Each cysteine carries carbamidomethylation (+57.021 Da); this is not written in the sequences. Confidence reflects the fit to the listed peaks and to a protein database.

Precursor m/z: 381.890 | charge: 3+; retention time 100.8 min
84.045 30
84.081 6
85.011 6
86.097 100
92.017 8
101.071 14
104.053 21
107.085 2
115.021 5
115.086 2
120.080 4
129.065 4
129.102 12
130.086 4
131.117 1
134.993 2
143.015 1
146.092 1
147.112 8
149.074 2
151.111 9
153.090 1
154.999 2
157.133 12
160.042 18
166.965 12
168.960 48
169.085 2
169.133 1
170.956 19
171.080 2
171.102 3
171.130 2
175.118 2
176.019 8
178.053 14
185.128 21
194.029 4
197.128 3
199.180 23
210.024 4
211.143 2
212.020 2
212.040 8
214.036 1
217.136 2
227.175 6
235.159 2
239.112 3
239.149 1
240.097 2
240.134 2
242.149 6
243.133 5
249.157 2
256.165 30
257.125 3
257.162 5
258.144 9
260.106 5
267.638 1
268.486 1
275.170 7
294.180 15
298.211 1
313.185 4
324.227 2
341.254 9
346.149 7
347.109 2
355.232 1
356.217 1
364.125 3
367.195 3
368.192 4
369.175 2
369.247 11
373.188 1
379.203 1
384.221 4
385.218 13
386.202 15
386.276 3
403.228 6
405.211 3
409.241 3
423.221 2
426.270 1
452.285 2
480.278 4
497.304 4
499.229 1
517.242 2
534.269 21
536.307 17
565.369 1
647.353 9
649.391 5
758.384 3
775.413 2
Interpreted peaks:
immonium Q-NH3	84.045
immonium K-NH3	84.081
immonium L/I	86.097
immonium Q	101.071
immonium M	104.053
y1-H2O+	129.102
y1-NH3+	130.086
y1+	147.112
a2+	157.133
b2+	185.128
b3+	256.165
y2-H2O+	257.162
y2-NH3+	258.144
y4++	267.638
y2+	275.170
int(ALQ)	313.185
a4+	341.254
int(LQL)	355.232
b4+	369.247
int(QLM)	373.188
int(AALQ)	384.221
y3-H2O+	385.218
y3-NH3+	386.202
y3+	403.228
int(ALQL)	426.270
b5+	497.304
y4-NH3+	517.242
y4+	534.269
y5+	647.353
y6-NH3+	758.384
y6+	775.413
Ranked matches: {"LAALQLMQQK": "99%"}
Molecular formula: C50H90N14O14S
Explained intensity: 52%
Observed mass: 1142.648 Da
Order taken from the database: L1-A2

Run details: Species in the dataset: Homo sapiens and Mus musculus. The proteins underwent trypsin digestion. Mass spectrometer: Q Exactive.